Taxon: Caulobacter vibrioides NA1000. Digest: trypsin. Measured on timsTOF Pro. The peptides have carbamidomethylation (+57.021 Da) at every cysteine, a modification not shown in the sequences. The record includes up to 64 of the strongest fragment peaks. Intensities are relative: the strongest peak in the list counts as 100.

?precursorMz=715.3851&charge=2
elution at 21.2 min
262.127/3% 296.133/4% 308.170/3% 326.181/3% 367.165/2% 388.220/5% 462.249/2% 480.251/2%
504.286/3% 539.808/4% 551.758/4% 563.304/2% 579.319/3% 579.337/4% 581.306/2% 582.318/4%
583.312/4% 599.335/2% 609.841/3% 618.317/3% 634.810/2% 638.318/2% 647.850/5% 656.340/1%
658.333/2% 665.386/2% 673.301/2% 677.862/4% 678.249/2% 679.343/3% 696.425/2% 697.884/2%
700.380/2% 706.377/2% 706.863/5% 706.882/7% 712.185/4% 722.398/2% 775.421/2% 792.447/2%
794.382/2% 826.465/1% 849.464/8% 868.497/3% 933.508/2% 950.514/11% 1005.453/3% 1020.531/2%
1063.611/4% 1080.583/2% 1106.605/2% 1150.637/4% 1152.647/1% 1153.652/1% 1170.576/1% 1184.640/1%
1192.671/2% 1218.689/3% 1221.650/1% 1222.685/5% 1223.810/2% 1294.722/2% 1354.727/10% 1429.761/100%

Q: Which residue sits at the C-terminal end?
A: Residue: glycine (G).

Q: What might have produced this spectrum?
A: HAASLTGGRPGVLHG
Posterior probability: 99%

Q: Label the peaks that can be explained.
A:
b3-H2O: 262.127
y3-H2O: 308.170
y3: 326.181
b4: 367.165
y8-NH3++: 388.220
b5-H2O: 462.249
b5: 480.251
b6-H2O: 563.304
y6: 579.319
b6: 581.306
b7: 638.318
b14++: 677.862
prec-H2O++: 706.377
prec-NH3++: 706.882
y8-NH3: 775.421
y8: 792.447
y9: 849.464
y10-NH3: 933.508
y10: 950.514
y11: 1063.611
y12: 1150.637
y13: 1221.650
b14: 1354.727
prec: 1429.761

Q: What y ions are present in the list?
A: y3, y6, y8, y9, y10, y11, y12 and y13.

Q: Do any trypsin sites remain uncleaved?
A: No site was missed.

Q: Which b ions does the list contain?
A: b4, b5, b6, b7 and b14.